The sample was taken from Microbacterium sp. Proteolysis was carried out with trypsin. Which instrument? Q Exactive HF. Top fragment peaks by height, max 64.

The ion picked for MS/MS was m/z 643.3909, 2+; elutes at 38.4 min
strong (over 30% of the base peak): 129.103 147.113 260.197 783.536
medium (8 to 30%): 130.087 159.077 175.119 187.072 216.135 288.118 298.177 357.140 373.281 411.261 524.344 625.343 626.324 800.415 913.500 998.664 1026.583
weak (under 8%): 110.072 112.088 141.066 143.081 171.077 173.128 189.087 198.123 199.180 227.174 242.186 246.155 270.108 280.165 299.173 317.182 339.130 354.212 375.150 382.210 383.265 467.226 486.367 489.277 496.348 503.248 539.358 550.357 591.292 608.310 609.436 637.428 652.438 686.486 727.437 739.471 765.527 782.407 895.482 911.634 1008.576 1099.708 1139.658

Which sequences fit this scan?
GETSKPSLIILK
Estimated confidence: firm, 99%

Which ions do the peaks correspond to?
mz,ion
129.103,y1-H2O+
130.087,y1-NH3+
147.113,y1+
159.077,a2+
171.077,int. TS-H2O
187.072,b2+
189.087,int. TS
198.123,int. SK-H2O
199.180,int. LI-CO
216.135,int. SK
227.174,int. LI
242.186,y2-H2O+
260.197,y2+
270.108,b3-H2O+
280.165,int. PSL-H2O
288.118,b3+
298.177,int. PSL
299.173,int. TSK-H2O
317.182,int. TSK
357.140,b4-H2O+
373.281,y3+
375.150,b4+
383.265,y7-H2O++
411.261,int. PSLI
486.367,y4+
503.248,b5+
524.344,int. PSLII
550.357,y10++
637.428,int. PSLIIL
686.486,y6+
765.527,y7-H2O+
782.407,b8-H2O+
783.536,y7+
800.415,b8+
895.482,b9-H2O+
911.634,y8+
913.500,b9+
998.664,y9+
1008.576,b10-H2O+
1026.583,b10+
1099.708,y10+
1139.658,b11+